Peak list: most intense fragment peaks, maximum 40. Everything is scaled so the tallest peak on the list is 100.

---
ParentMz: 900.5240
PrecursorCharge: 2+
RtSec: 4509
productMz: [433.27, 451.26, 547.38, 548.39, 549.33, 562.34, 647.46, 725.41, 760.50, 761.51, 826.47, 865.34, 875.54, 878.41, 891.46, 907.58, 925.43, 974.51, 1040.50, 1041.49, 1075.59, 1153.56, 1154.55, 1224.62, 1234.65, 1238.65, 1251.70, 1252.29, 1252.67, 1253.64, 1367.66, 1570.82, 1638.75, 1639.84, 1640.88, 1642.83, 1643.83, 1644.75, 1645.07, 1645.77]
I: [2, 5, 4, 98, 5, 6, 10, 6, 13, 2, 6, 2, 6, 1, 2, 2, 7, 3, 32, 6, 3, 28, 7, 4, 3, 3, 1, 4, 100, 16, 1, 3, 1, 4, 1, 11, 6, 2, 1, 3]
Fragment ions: 451.26 = y1 +K[TMTpro], 548.39 = y2 +P, 647.46 = y3 +V, 760.50 = y4 +L, 875.54 = y5 +D, 974.51 = y6 +V, 1075.59 = y7 +T, 1238.65 = y8 +Y, 562.34 = b3 +[TMTpro]-GAE, 725.41 = b4 +Y, 826.47 = b5 +T, 925.43 = b6 +V, 1040.50 = b7 +D, 1153.56 = b8 +L, 1252.67 = b9 +V, 1234.65 = b9-H2O, 1224.62 = a9, 891.46 = p-H2O++, 549.33 = y2 iso1, 761.51 = y4 iso1, 1041.49 = b7 iso1, 1154.55 = b8 iso1, 1253.64 = b9 iso1
Suggested sequence: [TMTpro]-GAEYTVDLVPK[TMTpro], 99%
Modified residues: a TMTpro tag on the N-terminus and a TMTpro tag on K11
Elemental formula: C70[13C]14H136N14[15N]4O24
Theoretical neutral mass: 1799.0326 Da
Cleavages seen: 8 of 10
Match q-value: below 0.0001

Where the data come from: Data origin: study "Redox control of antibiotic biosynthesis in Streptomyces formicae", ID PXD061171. Sample species: Streptomyces formicae. Conditions of this sample: material: whole-cell biomass; medium: SFM agar; time: 5 days growth. The digestion used trypsin. Instrument used: Orbitrap Eclipse. Fragmentation used: CID. MS2 resolution: low (0.5 m/z tolerance).